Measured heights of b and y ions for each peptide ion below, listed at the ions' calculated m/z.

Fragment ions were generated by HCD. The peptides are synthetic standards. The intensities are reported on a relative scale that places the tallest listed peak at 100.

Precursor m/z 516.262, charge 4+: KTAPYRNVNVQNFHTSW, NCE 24
• (205.097;15) y1
• (230.150;1) b2
• (292.129;2) y2
• (301.187;1) b3
• (339.156;1) y5(2+)
• (348.858;9) b9(3+)
• (359.206;1) b6(2+)
• (381.880;4) b10(3+)
• (393.177;1) y3
• (396.177;2) y6(2+)
• (398.240;1) b4
• (416.227;5) b7(2+)
• (424.567;2) b11(3+)
• (460.206;4) y7(2+)
• (462.581;1) b12(3+)
• (465.761;18) b8(2+)
• (509.741;5) y8(2+)
• (522.783;100) b9(2+)
• (530.236;5) y4
• (557.290;3) b14(3+)
• (572.317;45) b10(2+)
• (587.953;1) y14(3+)
• (590.973;6) b15(3+)
• (611.632;1) y15(3+)
• (619.983;18) b16(3+)
• (636.346;7) b11(2+)
• (645.315;4) y16(3+)
• (677.304;7) y5
• (693.368;3) b12(2+)
• (766.902;1) b13(2+)
• (791.347;25) y6
• (835.432;1) b14(2+)
• (881.426;1) y14(2+)
• (919.406;5) y7
• (1018.474;1) y8
• (1044.558;1) b9

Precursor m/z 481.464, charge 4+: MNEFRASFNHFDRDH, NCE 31
• (156.077;29) y1
• (214.106;1) y3(2+)
• (246.091;7) b2
• (271.104;2) y2
• (345.154;13) y5(2+)
• (375.133;1) b3
• (392.172;1) y9(3+)
• (413.683;16) y6(2+)
• (427.205;6) y3
• (461.208;5) b11(3+)
• (467.885;1) y11(3+)
• (470.705;4) y7(2+)
• (516.908;16) y12(3+)
• (542.232;24) y4
• (544.239;7) y8(2+)
• (559.922;27) y13(3+)
• (587.755;3) y9(2+)
• (589.927;2) b14(3+)
• (597.936;100) y14(3+)
• (617.775;2) b10(2+)
• (623.273;4) y10(2+)
• (689.300;39) y5
• (691.309;2) b11(2+)
• (774.858;3) y12(2+)
• (826.359;5) y6
• (836.372;1) b7
• (839.379;1) y13(2+)

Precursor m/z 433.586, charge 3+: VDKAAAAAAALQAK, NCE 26
• (147.113;3) y1
• (215.103;3) b2
• (218.150;12) y2
• (230.150;3) y4(2+)
• (243.140;1) b5(2+)
• (265.668;8) y5(2+)
• (278.658;6) b6(2+)
• (301.187;15) y6(2+)
• (314.177;16) b7(2+)
• (336.706;6) y7(2+)
• (343.198;2) b3
• (346.208;17) y3
• (349.695;21) b8(2+)
• (372.224;1) y8(2+)
• (385.214;10) b9(2+)
• (414.235;4) b4
• (420.732;2) b10(2+)
• (459.293;60) y4
• (485.272;8) b5
• (530.330;100) y5
• (541.304;1) b12(2+)
• (542.827;5) y12(2+)
• (556.309;29) b6
• (600.341;13) y13(2+)
• (601.367;87) y6
• (627.346;56) b7
• (672.404;29) y7
• (698.383;40) b8
• (743.441;5) y8
• (769.420;10) b9
• (814.478;1) y9
• (840.457;3) b10
• (885.515;1) y10
• (956.552;1) y11

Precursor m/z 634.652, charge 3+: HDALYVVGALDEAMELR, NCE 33
• (175.119;21) y1
• (219.111;1) b4(2+)
• (253.093;9) b2
• (288.203;25) y2
• (324.130;7) b3
• (350.177;18) b6(2+)
• (399.711;20) b7(2+)
• (417.246;14) y3
• (428.222;28) b8(2+)
• (437.214;23) b4
• (463.740;2) b9(2+)
• (548.286;31) y4
• (600.278;65) b5
• (619.323;45) y5
• (699.346;95) b6
• (748.366;44) y6
• (798.414;15) b7
• (855.436;30) b8
• (863.393;100) y7
• (926.473;31) b9
• (976.477;33) y8
• (1039.557;2) b10
• (1047.514;13) y9
• (1104.535;42) y10

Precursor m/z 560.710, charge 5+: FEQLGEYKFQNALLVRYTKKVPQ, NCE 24
• (147.076;36) y1
• (244.129;41) y2
• (277.118;38) b2
• (343.198;4) y3
• (405.177;22) b3
• (411.256;12) y10(3+)
• (448.950;19) y11(3+)
• (472.629;7) y12(3+)
• (510.644;3) y13(3+)
• (518.261;18) b4
• (553.330;3) y14(3+)
• (559.838;31) y9(2+)
• (575.282;7) b5
• (602.353;6) y15(3+)
• (616.380;100) y10(2+)
• (635.809;10) b10(2+)
• (645.051;7) y16(3+)
• (646.348;4) b16(3+)
• (672.922;70) y11(2+)
• (692.830;22) b11(2+)
• (699.405;37) y17(3+)
• (708.440;16) y12(2+)
• (728.349;19) b12(2+)
• (742.420;9) y18(3+)
• (761.427;35) y19(3+)
• (765.462;9) y13(2+)
• (799.121;10) y20(3+)
• (867.388;5) b7

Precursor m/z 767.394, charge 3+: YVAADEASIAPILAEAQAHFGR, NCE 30
• (175.119;7) y1
• (232.140;12) y2
• (263.139;100) b2
• (334.176;55) b3
• (379.209;14) y3
• (405.213;9) b4
• (493.744;3) y9(2+)
• (516.268;17) y4
• (520.240;8) b5
• (550.286;8) y10(2+)
• (587.305;14) y5
• (606.828;3) y11(2+)
• (649.283;4) b6
• (655.354;89) y12(2+)
• (690.873;65) y13(2+)
• (715.363;13) y6
• (720.320;6) b7
• (747.415;17) y14(2+)
• (786.401;22) y7
• (790.931;33) y15(2+)
• (807.352;3) b8
• (826.449;21) y16(2+)
• (890.971;13) y17(2+)
• (915.443;21) y8
• (948.484;18) y18(2+)
• (984.003;15) y19(2+)
• (986.480;38) y9
• (1019.521;32) y20(2+)
• (1099.564;22) y10
• (1212.648;6) y11
• (1309.701;87) y12
• (1380.738;37) y13
• (1493.822;5) y14
• (1580.854;4) y15

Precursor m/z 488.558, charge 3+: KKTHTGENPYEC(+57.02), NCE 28
• (129.102;31) b2(2+)
• (179.048;100) y1
• (308.091;6) y2
• (448.733;23) b8(2+)
• (497.259;13) b9(2+)
• (578.791;16) b10(2+)
• (643.312;20) b11(2+)

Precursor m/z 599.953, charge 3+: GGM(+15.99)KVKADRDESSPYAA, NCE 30
• (115.050;1) b2
• (161.092;44) y2
• (262.086;3) b3
• (324.155;1) y3
• (390.181;2) b4
• (402.208;1) b8(2+)
• (421.208;4) y4
• (489.249;5) b5
• (537.772;2) b10(2+)
• (602.293;2) b11(2+)
• (645.809;4) b12(2+)
• (689.325;74) b13(2+)
• (737.851;14) b14(2+)
• (803.408;1) b8
• (819.383;100) b15(2+)
• (854.902;18) b16(2+)
• (1377.643;1) b13

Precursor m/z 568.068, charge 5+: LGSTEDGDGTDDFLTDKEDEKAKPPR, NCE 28
• (171.113;17) b2
• (175.119;3) y1
• (258.145;3) b3
• (348.729;3) y6(2+)
• (359.193;5) b4
• (369.224;10) y3
• (413.251;18) y7(2+)
• (438.233;3) y11(3+)
• (470.764;3) y8(2+)
• (471.916;4) y12(3+)
• (488.235;9) b5
• (497.319;3) y4
• (509.611;7) y13(3+)
• (558.633;17) y14(3+)
• (596.976;27) y15(3+)
• (599.333;7) y10(2+)
• (603.262;12) b6
• (635.318;100) y16(3+)
• (656.846;6) y11(2+)
• (669.001;22) y17(3+)
• (688.008;55) y18(3+)
• (707.370;13) y12(2+)
• (726.350;13) y19(3+)
• (745.357;13) y20(3+)
• (763.912;8) y13(2+)
• (775.310;3) b8
• (783.700;5) y21(3+)
• (837.446;4) y14(2+)
• (952.473;3) y16(2+)